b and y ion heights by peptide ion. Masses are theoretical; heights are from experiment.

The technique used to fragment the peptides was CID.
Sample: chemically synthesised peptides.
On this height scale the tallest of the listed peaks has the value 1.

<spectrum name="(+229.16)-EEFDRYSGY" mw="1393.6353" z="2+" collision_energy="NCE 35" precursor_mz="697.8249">
<mz>239.103 326.135 359.213 453.730 488.255 489.198 518.722 535.261 578.777 607.288 635.324 645.299 750.351 760.326 906.452 907.394 1036.437</mz>
<intensity>0.04 0.02 0.16 0.32 0.27 0.05 0.02 0.07 0.08 0.37 0.13 0.87 1.00 0.04 0.03 0.26 0.17</intensity>
<label>"y2" "y3" "b1" "b5^2+" "b2" "y4" "y8^2+" "b6^2+" "b7^2+" "b8^2+" "b3" "y5" "b4" "y6" "b5" "y7" "y8"</label>
</spectrum>

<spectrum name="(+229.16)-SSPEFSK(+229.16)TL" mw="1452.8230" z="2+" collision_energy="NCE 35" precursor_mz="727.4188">
<mz>317.202 404.234 525.805 569.321 590.407 611.348 630.330 661.871 677.440 777.398 824.508 864.430 953.551 1050.603 1137.635</mz>
<intensity>0.26 0.43 0.02 0.01 0.13 0.51 0.41 0.73 0.27 0.14 0.49 0.10 0.06 1.00 0.40</intensity>
<label>"b1" "b2" "y7^2+" "y8^2+" "y3" "b7^2+" "b4" "b8^2+" "y4" "b5" "y5" "b6" "y6" "y7" "y8"</label>
</spectrum>

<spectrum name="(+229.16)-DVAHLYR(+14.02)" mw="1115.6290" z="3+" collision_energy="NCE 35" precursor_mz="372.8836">
<mz>189.135 233.145 301.674 326.684 337.193 345.197 352.198 383.226 386.727 444.266 465.282 515.303 602.341 652.362</mz>
<intensity>0.06 0.01 0.69 0.73 0.07 0.26 0.46 0.04 0.21 0.17 1.00 0.85 0.13 0.06</intensity>
<label>"y1" "y3^2+" "y4^2+" "b4^2+" "y5^2+" "b1" "y2" "b5^2+" "y6^2+" "b2" "y3" "b3" "y4" "b4"</label>
</spectrum>

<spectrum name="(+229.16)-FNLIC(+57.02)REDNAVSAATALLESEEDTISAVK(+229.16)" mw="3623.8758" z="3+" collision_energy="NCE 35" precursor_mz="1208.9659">
<mz>376.276 377.239 475.344 491.282 517.294 546.381 581.816 604.366 633.413 639.329 654.348 696.351 717.450 718.870 731.869 746.497 775.412 781.403 824.919 831.954 847.545 867.472 877.480 895.956 917.996 946.480 953.515 962.572 981.999 989.033 1032.549 1033.581 1038.541 1082.083 1091.615 1095.083 1117.602 1159.604 1162.624 1174.623 1220.657 1232.137 1267.642 1277.651 1296.658 1307.689 1332.163 1374.709 1389.676 1391.694 1436.732 1440.200 1454.724 1462.731 1496.742 1511.266 1540.258 1549.816 1561.799 1567.808 1624.829 1648.831 1662.900 1719.869 1733.937 1790.906 1834.985 1891.953 1906.022 1962.990</mz>
<intensity>0.28 0.05 0.18 0.07 0.03 0.16 0.03 0.05 0.54 0.26 0.02 0.03 0.08 0.05 0.03 0.20 0.03 0.16 0.10 0.03 0.36 0.05 0.05 0.28 0.05 0.10 0.10 0.23 0.38 0.08 0.08 0.10 0.92 0.13 0.39 0.64 0.07 1.00 0.07 0.75 0.16 0.02 0.36 0.16 0.05 0.51 0.18 0.07 0.66 0.11 0.44 0.13 0.07 0.08 0.92 0.05 0.13 0.30 0.25 0.25 0.48 0.08 0.16 0.08 0.16 0.08 0.05 0.03 0.05 0.03</intensity>
<label>"y1" "b1" "y2" "b2" "b6^2+" "y3" "b7^2+" "b3" "y4" "b8^2+" "y10^2+" "b9^2+" "b4" "y11^2+" "b10^2+" "y5" "y12^2+" "b11^2+" "b12^2+" "y13^2+" "y6" "y14^2+" "b5" "b14^2+" "y15^2+" "b15^2+" "y16^2+" "y7" "b16^2+" "y17^2+" "y18^2+" "b6" "b17^2+" "y19^2+" "y8" "b18^2+" "y20^2+" "b19^2+" "b7" "y21^2+" "y9" "y22^2+" "b21^2+" "b8" "y23^2+" "y10" "b22^2+" "y24^2+" "b23^2+" "b9" "y11" "b24^2+" "y25^2+" "b10" "b25^2+" "y26^2+" "b26^2+" "y12" "b11" "y27^2+" "y28^2+" "b12" "y13" "b13" "y14" "b14" "y15" "b15" "y16" "b16"</label>
</spectrum>

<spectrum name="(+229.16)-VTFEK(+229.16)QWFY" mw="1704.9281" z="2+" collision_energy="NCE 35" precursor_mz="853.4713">
<mz>329.239 430.286 532.331 577.355 596.361 638.832 689.356 706.397 762.934 1000.545 1063.655 1129.588 1191.714 1276.656 1377.793</mz>
<intensity>0.09 0.05 0.08 0.04 0.43 0.02 0.69 0.16 1.00 0.15 0.04 0.07 0.04 0.07 0.22</intensity>
<label>"b1" "b2" "b5^2+" "b3" "b6^2+" "y7^2+" "y8^2+" "b4" "b8^2+" "y5" "b5" "y6" "b6" "y7" "b7"</label>
</spectrum>

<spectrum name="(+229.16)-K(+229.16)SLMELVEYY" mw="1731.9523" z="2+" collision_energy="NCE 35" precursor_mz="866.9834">
<mz>345.145 474.187 524.317 573.255 580.859 587.428 630.393 686.340 694.915 776.446 787.544 918.585 1047.627 1160.711 1259.780 1388.822</mz>
<intensity>0.02 0.01 0.19 0.02 0.35 0.06 0.36 0.06 1.00 0.36 0.03 0.02 0.04 0.05 0.07 0.03</intensity>
<label>"y2" "y3" "b5^2+" "y4" "b6^2+" "b1" "b7^2+" "y5" "b8^2+" "b9^2+" "b3" "b4" "b5" "b6" "b7" "b8"</label>
</spectrum>

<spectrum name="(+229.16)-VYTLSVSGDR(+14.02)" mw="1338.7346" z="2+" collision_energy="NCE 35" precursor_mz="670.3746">
<mz>189.135 304.162 329.239 361.183 374.203 448.215 492.302 547.283 593.350 634.315 706.434 747.400 793.466 848.447 892.534 979.566 1011.511 1036.588 1151.615</mz>
<intensity>0.07 0.01 0.52 0.03 0.02 0.11 0.28 0.08 0.25 0.27 0.25 0.19 0.27 0.38 0.14 0.14 1.00 0.04 0.90</intensity>
<label>"y1" "y2" "b1" "y3" "y7^2+" "y4" "b2" "y5" "b3" "y6" "b4" "y7" "b5" "y8" "b6" "b7" "y9" "b8" "b9"</label>
</spectrum>

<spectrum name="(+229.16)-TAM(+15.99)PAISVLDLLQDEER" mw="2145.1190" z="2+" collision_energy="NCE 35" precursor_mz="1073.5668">
<mz>402.255 433.204 549.290 830.464 902.458 1017.485 1130.569 1244.676 1316.669 1597.843 1598.902</mz>
<intensity>0.11 0.11 0.22 0.11 1.00 0.22 0.11 0.33 0.33 0.56 0.33</intensity>
<label>"b2" "y3" "b3" "b6" "y7" "y8" "y9" "b10" "y11" "y14" "b13"</label>
</spectrum>

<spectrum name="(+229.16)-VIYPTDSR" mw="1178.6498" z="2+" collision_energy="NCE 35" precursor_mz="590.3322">
<mz>175.119 262.151 329.239 442.323 575.278 605.386 738.342 803.486 851.426 918.513 1005.545</mz>
<intensity>0.01 0.71 0.09 0.11 0.05 0.13 0.06 0.02 0.12 1.00 0.01</intensity>
<label>"y1" "y2" "b1" "b2" "y5" "b3" "y6" "b5" "y7" "b6" "b7"</label>
</spectrum>

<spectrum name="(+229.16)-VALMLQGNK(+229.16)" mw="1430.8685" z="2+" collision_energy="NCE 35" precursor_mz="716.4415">
<mz>329.239 376.276 400.276 460.265 490.319 513.360 516.807 547.340 552.326 644.400 675.399 757.484 788.483 885.543 919.523 942.564 1032.607 1056.607 1103.644</mz>
<intensity>0.54 0.87 0.67 0.03 0.48 0.94 0.02 1.00 0.02 0.92 0.74 0.72 0.98 0.56 0.79 0.17 0.47 0.23 0.87</intensity>
<label>"b1" "y1" "b2" "y6^2+" "y2" "b3" "y7^2+" "y3" "y8^2+" "b4" "y4" "b5" "y5" "b6" "y6" "b7" "y7" "b8" "y8"</label>
</spectrum>

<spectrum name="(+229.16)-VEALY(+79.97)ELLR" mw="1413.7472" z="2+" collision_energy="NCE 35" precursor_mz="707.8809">
<mz>288.203 329.239 401.287 443.725 458.281 529.318 530.330 543.765 642.402 773.359 885.432 886.443 957.481 1014.475 1086.523 1127.559 1240.643</mz>
<intensity>0.15 0.48 0.40 0.05 0.85 0.35 0.17 0.02 0.55 0.23 0.25 0.44 1.00 0.90 0.40 0.77 0.65</intensity>
<label>"y2" "b1" "y3" "y6^2+" "b2" "b3" "y4" "y8^2+" "b4" "y5" "b5" "y6" "y7" "b6" "y8" "b7" "b8"</label>
</spectrum>

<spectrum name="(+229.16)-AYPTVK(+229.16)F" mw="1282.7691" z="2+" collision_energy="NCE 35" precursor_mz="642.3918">
<mz>301.207 410.760 464.271 492.292 523.344 559.852 561.323 622.413 662.371 723.460 761.440 820.513 983.576</mz>
<intensity>0.38 0.02 0.63 0.06 0.17 0.32 0.03 0.07 0.04 0.06 0.08 1.00 0.29</intensity>
<label>"b1" "y5^2+" "b2" "y6^2+" "y2" "b6^2+" "b3" "y3" "b4" "y4" "b5" "y5" "y6"</label>
</spectrum>

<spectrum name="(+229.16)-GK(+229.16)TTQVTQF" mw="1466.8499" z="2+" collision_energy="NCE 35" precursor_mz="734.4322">
<mz>287.192 294.145 395.193 423.776 487.805 494.261 537.340 587.863 622.320 644.450 651.893 723.367 745.497 846.545 974.604 1073.672 1174.720 1181.673</mz>
<intensity>0.01 0.03 0.03 0.07 0.70 0.01 0.76 0.86 0.01 0.12 1.00 0.02 0.05 0.05 0.19 0.28 0.16 0.01</intensity>
<label>"b1" "y2" "y3" "b4^2+" "b5^2+" "y4" "b6^2+" "b7^2+" "y5" "b2" "b8^2+" "y6" "b3" "b4" "b5" "b6" "b7" "y8"</label>
</spectrum>

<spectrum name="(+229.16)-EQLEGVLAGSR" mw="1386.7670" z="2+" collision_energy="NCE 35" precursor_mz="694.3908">
<mz>262.151 301.685 319.172 330.195 359.213 390.210 487.271 503.294 515.288 600.355 602.362 659.383 729.398 786.419 788.426 885.488 901.510 998.572 1029.569 1069.609 1126.631 1213.663</mz>
<intensity>0.01 0.01 0.07 0.02 0.41 0.11 0.50 0.16 0.05 0.34 0.06 1.00 0.77 0.43 0.39 0.81 0.42 0.52 0.52 0.38 0.12 0.19</intensity>
<label>"y2" "y6^2+" "y3" "y7^2+" "b1" "y4" "b2" "y5" "y10^2+" "b3" "y6" "y7" "b4" "b5" "y8" "b6" "y9" "b7" "y10" "b8" "b9" "b10"</label>
</spectrum>